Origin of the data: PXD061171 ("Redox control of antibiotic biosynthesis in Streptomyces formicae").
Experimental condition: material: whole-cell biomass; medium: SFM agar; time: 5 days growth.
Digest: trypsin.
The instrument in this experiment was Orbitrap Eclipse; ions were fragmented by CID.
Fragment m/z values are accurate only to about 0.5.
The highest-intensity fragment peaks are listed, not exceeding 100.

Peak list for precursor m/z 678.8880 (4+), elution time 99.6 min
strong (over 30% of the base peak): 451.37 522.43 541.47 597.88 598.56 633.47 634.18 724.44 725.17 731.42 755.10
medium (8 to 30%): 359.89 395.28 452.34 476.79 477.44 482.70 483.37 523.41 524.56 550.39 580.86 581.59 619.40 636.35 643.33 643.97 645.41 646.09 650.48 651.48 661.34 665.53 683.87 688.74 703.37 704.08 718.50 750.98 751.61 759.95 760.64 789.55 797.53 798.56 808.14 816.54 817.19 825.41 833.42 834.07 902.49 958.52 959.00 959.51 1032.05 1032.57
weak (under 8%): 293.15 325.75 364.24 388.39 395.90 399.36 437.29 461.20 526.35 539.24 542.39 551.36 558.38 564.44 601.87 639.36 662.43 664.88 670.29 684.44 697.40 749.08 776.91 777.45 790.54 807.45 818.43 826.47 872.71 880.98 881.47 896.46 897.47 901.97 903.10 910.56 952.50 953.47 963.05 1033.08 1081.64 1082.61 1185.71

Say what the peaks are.
451.37: y1; 522.43: y2; 650.48: y3; 325.75: y3(2+); 797.53: y4; 910.56: y5; 524.56: y6(2+); 580.86: y7(2+); 645.41: y8(2+); 724.44: y10(2+); 759.95: y11(2+); 816.54: y12(2+); 880.98: y13(2+); 619.40: b4; 718.50: b5; 789.55: b6; 952.50: b7; 1081.64: b8; 541.47: b8(2+); 597.88: b9(2+); 633.47: b10(2+); 683.87: b11(2+); 833.42: b14(2+); 958.52: b16(2+); 1032.05: b17(2+); 364.24: a1; 750.98: y11-H2O(2+) or y18(3+); 452.34: y1+i; 523.41: y2+i; 651.48: y3+i; 790.54: b6+i; 798.56: y4+i; 1082.61: b8+i

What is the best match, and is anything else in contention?
[TMTpro]-SAGVVAYELATGEIHIFQAK[TMTpro]
Confidence in the match: confident, 99%
Not ruled out: -

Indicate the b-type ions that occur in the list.
b4, b5, b6, b7, b8, b9, b10, b11, b14, b16 and b17.

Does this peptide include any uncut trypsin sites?
No missed cleavages.

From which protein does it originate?
Succinate dehydrogenase flavoprotein subunit (KY5_4959c, A0A291QEP0), residues 177 to 196.